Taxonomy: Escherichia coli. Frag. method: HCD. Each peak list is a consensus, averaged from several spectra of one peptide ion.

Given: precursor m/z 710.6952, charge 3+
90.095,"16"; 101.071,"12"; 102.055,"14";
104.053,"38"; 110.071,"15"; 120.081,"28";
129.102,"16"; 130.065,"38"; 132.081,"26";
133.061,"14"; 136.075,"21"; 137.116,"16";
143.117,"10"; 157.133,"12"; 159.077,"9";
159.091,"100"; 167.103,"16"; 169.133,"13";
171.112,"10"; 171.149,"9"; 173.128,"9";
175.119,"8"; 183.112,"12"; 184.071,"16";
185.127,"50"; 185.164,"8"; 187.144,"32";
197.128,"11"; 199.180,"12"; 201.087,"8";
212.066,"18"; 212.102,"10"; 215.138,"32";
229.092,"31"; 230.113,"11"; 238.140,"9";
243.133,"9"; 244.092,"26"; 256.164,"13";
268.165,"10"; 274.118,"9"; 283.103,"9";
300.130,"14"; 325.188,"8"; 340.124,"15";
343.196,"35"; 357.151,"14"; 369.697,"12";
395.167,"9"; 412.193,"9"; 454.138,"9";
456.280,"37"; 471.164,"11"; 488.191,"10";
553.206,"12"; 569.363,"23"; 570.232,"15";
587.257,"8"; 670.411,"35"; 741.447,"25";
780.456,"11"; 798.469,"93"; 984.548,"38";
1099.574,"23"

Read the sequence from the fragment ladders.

The precursor is at m/z 710.6952, its charge is 3+, and its neutral mass is 2129.064 Da.

y ions in order from the C-terminus, measured from water plus a proton (19.018):
y1 185.127: +166.109 = R(+10.01)
y2 256.164: +71.037 = A
y3 343.196: +87.032 = S
y4 456.280: +113.084 = L/I
y5 569.363: +113.083 = L/I
y6 670.411: +101.048 = T
y7 741.447: +71.036 = A
y8 798.469: +57.022 = G
y9 984.548: +186.079 = W
y10 1099.574: +115.026 = D
Subtracting the last y ion from MH+: 1030.50 = an open gap

The b-ion series, read from the N-terminus, with a start of 1.007 (one proton):
b2 229.092: +228.085 = possibly M + P, or N + N
b3 300.130: +71.038 = A
b4 357.151: +57.021 = G
b5 488.191: +131.040 = M
b6 587.257: +99.066 = V

The complement of y 1099.574 lies 444.25 from b 587.257: an open gap

Sequence with mass gaps: [228.085]AGMV[444.25]DWGATLLSAR[Label:13C(6)15N(4)]. Mass does not tell L from I, so L stands for either.

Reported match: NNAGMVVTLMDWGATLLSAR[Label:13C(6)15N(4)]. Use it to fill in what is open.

NN weighs 228.086, for the gap of 228.085.
VTLM weighs 444.241, for the gap of 444.25.
Peptide mass: 2129.064 Da (calculated).

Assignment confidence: very strong, 99%
Ions assigned: 104.053 -> M immonium | 159.077 -> int. SA | 159.091 -> W immonium | 185.127 -> y1 | 187.144 -> int. TL-CO | 197.128 -> int. TL-H2O | 212.066 -> b2-NH3 | 212.102 -> int. GAT-H2O | 215.138 -> int. TL | 229.092 -> b2 | 230.113 -> int. GAT | 256.164 -> y2 | 283.103 -> b3-NH3 | 300.130 -> b3 | 325.188 -> y3-H2O | 340.124 -> b4-NH3 | 343.196 -> y3 | 357.151 -> b4 | 456.280 -> y4 | 471.164 -> b5-NH3 | 488.191 -> b5 | 569.363 -> y5 | 570.232 -> b6-NH3 | 587.257 -> b6 | 670.411 -> y6 | 741.447 -> y7 | 780.456 -> y8-H2O | 798.469 -> y8 | 984.548 -> y9 | 1099.574 -> y10